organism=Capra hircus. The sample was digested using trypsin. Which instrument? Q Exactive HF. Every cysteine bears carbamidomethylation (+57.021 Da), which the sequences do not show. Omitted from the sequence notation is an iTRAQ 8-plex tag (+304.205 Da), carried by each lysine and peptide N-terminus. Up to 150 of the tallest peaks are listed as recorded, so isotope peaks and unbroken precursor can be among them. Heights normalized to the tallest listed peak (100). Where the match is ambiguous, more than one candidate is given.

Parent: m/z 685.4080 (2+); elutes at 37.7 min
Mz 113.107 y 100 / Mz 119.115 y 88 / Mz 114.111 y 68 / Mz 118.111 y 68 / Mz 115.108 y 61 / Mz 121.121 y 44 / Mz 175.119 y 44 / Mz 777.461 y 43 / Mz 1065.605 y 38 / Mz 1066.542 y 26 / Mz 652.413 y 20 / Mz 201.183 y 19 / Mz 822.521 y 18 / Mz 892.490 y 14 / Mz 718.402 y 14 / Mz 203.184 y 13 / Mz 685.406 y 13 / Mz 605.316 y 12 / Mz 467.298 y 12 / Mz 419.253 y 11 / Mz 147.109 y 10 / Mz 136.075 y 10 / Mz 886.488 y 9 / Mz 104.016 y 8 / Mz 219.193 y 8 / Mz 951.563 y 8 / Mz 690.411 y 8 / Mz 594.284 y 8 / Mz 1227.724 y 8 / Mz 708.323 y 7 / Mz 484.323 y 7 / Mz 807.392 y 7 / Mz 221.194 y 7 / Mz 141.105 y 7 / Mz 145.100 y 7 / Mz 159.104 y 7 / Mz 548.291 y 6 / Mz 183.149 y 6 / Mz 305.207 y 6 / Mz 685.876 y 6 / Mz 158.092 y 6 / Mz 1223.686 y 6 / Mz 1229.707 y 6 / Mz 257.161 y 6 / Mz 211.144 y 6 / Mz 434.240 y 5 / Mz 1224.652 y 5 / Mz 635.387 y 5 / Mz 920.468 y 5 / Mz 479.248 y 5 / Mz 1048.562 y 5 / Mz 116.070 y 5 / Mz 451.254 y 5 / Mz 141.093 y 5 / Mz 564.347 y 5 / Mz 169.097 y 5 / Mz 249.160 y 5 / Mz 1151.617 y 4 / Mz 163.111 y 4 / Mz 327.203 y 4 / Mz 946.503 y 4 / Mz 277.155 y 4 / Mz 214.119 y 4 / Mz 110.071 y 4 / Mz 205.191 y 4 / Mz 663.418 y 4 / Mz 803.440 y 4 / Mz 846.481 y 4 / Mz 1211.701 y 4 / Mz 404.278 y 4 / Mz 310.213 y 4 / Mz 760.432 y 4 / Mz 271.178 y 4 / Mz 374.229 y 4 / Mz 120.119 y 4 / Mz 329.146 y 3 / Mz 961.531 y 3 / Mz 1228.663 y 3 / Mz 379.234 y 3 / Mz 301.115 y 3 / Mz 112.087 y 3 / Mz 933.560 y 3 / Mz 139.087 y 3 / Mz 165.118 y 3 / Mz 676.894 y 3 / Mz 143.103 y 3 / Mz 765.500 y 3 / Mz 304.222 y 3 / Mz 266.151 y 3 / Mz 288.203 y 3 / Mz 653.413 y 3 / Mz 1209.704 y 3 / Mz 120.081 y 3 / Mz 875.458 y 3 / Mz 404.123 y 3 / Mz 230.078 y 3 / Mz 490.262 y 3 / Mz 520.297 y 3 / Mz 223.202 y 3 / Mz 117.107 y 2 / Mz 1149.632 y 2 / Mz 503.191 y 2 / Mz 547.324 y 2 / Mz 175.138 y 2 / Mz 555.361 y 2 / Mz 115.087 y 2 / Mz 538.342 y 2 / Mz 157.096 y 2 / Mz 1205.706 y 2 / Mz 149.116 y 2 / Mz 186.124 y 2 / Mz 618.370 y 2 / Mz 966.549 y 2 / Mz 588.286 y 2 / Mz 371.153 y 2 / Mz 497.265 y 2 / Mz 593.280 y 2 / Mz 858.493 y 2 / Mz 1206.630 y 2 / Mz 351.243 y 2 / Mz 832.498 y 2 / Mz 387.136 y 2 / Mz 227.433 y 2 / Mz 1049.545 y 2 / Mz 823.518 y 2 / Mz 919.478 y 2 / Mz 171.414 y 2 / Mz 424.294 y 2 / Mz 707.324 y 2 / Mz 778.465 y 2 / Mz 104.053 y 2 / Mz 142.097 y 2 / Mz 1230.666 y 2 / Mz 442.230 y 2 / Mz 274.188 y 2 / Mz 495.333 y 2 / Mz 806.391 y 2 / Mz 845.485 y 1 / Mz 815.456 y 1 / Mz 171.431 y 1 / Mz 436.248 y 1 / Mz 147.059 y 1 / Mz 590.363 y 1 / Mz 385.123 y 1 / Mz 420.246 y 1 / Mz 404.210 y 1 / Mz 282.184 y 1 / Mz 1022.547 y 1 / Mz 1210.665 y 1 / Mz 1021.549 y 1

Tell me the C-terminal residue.
Arginine (R)

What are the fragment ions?
* 175.119 = y1
* 274.188 = y2
* 484.323 = y4
* 555.361 = y5
* 652.413 = y6
* 765.500 = y7
* 822.521 = y8
* 951.563 = y9
* 419.253 = b1
* 548.291 = b2
* 605.316 = b3
* 718.402 = b4
* 815.456 = b5
* 886.488 = b6
* 158.092 = y1-17
* 257.161 = y2-17
* 467.298 = y4-17
* 538.342 = y5-17
* 635.387 = y6-17
* 933.560 = y9-18
* 588.286 = b3-17
* 520.297 = a2
* 690.411 = a4
* 858.493 = a6
* 676.894 = parent-17^2
* 685.406 = parent^2
* 266.151 = PAP internal
* 310.213 = PIV internal
* 379.234 = LPAP internal
* 112.087 = imm(R-17)
* 113.107 = reporter
* 114.111 = reporter
* 115.108 = reporter
* 117.107 = reporter
* 118.111 = reporter
* 119.115 = reporter
* 120.119 = reporter
* 121.121 = reporter
* 653.413 = y6 13C
* 823.518 = y8 13C

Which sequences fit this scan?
{"NEGLPAPIVR": "99%"}

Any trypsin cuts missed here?
Missed cleavages: none.

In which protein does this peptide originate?
Ig-like domain-containing protein (A0A452F074), residues 216 to 225 (not unique: other genes encoding it, 3).